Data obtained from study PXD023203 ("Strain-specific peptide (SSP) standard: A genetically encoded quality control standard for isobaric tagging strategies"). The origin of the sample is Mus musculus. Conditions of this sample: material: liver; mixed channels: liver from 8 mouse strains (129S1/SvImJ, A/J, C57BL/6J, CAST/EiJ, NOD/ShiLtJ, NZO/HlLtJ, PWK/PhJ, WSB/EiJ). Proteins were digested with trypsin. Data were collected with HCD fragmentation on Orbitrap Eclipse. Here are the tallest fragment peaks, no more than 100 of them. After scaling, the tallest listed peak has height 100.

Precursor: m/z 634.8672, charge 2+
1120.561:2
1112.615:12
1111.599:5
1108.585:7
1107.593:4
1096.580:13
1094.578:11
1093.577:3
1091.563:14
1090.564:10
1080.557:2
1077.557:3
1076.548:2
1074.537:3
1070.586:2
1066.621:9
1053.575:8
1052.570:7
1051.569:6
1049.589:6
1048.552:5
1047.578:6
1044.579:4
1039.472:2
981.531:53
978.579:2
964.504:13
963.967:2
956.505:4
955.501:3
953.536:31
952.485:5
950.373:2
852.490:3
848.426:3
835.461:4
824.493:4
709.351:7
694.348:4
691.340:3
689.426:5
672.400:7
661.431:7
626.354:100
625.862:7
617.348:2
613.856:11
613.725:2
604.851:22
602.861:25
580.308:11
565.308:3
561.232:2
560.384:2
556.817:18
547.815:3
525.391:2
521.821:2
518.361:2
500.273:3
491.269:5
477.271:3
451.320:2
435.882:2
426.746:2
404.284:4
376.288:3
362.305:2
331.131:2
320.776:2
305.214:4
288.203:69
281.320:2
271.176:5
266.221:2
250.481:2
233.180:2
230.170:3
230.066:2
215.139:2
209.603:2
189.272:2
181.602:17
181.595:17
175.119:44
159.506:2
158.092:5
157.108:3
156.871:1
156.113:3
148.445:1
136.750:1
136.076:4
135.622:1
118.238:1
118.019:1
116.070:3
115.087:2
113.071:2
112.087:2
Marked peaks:
y_1 175.12
y_2 288.20
y_4 580.31
y_5 709.35
b_1 404.28
b_2 560.38
b_3 689.43
b_4 852.49
b_4²⁺ 426.75
b_5 981.53
b_5²⁺ 491.27
b_6²⁺ 547.82
y_1-H2O 157.11
y_1-NH3 158.09
y_2-NH3 271.18
y_5-H2O 691.34
y_6-NH3 848.43
b_3-NH3 672.40
b_4-NH3 835.46
b_5-NH3 964.50
a_1 376.29
a_3 661.43
a_4 824.49
a_5 953.54
precursor-H2O²⁺ 625.86
precursor-NH3²⁺ 626.35
imm. R-NH3 112.09
imm. Y 136.08
tag ion 305.21
Ranking: {"(tmtpro)-VREYELR": "confident, 98%"}
Modifications: a TMTpro tag on the N-terminus; Formula: C50[13C]7H94N14[15N]2O16; Monoisotopic mass: 1267.7209 Da; Precursor error: -0.8 ppm; Cleavages seen: 6 of 6; From protein: Large ribosomal subunit protein uL5 (Rpl11, Q9CXW4); Position in protein: 89-95; Residues whose order the peaks leave open: none